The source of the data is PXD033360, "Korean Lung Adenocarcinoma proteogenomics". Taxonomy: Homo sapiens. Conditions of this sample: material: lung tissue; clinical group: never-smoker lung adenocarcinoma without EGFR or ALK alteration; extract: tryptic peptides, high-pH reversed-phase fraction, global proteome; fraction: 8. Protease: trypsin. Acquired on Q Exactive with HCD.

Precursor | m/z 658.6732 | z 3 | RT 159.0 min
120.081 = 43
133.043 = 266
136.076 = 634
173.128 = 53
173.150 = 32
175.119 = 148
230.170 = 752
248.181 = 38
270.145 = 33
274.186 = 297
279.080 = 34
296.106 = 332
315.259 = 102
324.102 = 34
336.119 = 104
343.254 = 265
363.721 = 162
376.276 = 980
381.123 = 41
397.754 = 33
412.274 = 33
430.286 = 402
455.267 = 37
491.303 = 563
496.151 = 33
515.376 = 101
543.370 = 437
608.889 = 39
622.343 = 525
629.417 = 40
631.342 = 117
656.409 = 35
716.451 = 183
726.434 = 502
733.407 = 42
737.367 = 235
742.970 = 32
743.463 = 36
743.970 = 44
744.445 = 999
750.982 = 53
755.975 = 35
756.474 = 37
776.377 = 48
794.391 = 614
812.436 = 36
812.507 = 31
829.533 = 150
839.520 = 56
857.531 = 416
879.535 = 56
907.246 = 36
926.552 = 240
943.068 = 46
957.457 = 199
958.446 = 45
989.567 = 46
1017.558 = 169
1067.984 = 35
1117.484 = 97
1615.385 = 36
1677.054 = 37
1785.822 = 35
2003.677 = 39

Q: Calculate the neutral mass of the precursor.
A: The calculation (m/z − 1.00728) × 3 returns 1972.998 Da.

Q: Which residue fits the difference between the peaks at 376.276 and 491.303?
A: The difference is 115.027, which corresponds to aspartate (D), residue mass 115.027.

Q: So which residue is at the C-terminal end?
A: That is lysine (K).

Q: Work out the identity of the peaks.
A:
376.276 → y1 +K[+229.1629]
491.303 → y2 +D
622.343 → y3 +M
737.367 → y4 +D
794.391 → y5 +G
957.457 → y6 +Y
1117.484 → y7 +C[+57.0215]
343.254 → b1 +[+229.1629]-I
430.286 → b2 +S
543.370 → b3 +L
744.445 → b5 +NS
857.531 → b6 +L
1017.558 → b7 +C[+57.0215]
776.377 → y5-H2O
412.274 → b2-H2O
726.434 → b5-H2O
839.520 → b6-H2O
315.259 → a1
515.376 → a3
716.451 → a5
829.533 → a6
989.567 → a7
296.106 → C[+57.0215]Y-CO internal
324.102 → C[+57.0215]Y internal
336.119 → YGD internal
381.123 → C[+57.0215]YG internal
496.151 → C[+57.0215]YGD internal
133.043 → imm. C(cam)
136.076 → imm. Y
230.170 → intact tag

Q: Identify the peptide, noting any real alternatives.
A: [+229.1629]-ISLNSLC[+57.0215]YGDMDK[+229.1629]
ID confidence: almost certain, 99%
Could also be: none found

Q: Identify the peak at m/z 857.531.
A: It is b6 at m/z 857.531: the first 6 residues (ISLNSL), charge 1+.

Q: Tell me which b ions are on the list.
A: b1, b2, b3, b5, b6 and b7.

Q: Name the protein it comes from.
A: Copine-3 (CPNE3, O75131), residues 196 to 208.